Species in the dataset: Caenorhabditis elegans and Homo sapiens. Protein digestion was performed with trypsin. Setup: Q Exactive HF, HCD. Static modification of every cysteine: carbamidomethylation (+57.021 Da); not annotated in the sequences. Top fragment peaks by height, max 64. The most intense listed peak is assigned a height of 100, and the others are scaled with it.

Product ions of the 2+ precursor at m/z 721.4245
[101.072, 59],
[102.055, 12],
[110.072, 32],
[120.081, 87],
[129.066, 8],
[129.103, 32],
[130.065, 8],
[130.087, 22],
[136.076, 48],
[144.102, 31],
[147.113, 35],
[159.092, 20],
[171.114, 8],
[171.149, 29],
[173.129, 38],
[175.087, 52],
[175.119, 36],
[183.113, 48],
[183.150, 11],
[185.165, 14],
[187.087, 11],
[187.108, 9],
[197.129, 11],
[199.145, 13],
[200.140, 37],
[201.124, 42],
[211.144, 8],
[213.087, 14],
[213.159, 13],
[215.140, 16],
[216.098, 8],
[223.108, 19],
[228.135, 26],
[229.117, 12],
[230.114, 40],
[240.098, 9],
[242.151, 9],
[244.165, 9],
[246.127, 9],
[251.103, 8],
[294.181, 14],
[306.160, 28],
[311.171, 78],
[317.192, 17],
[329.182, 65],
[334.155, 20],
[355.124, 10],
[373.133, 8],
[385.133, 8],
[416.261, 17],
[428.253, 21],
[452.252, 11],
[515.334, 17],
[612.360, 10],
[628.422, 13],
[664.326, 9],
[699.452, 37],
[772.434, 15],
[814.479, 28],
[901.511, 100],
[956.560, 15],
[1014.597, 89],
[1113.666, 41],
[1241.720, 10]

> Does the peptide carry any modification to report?
No, none to report.

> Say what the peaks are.
175.119 = y1, 317.192 = y3, 416.261 = y4, 515.334 = y5, 628.422 = y6, 699.452 = y7, 814.479 = y8, 901.511 = y9, 1014.597 = y10, 1113.666 = y11, 1241.720 = y12, 201.124 = b2, 329.182 = b3, 428.253 = b4, 612.360 = y12-H2O(2+), 183.113 = b2-H2O, 311.171 = b3-H2O, 173.129 = a2, 171.114 = int. VA, 171.149 = int. VV-CO, 185.165 = int. VL-CO, 199.145 = int. VV, 200.140 = int. QV-CO, 213.159 = int. VL, 228.135 = int. QV, 230.114 = int. TQ, 242.151 = int. VAA, 101.072 = Q immonium

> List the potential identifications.
1. VTQVLSDALVVAAR: 0.99

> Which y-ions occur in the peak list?
y1, y3, y4, y5, y6, y7, y8, y9, y10, y11 and y12.

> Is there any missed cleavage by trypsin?
The peptide contains none.

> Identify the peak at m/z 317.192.
The ion y3 accounts for m/z 317.192: the last 3 residues (AAR), charge 1+.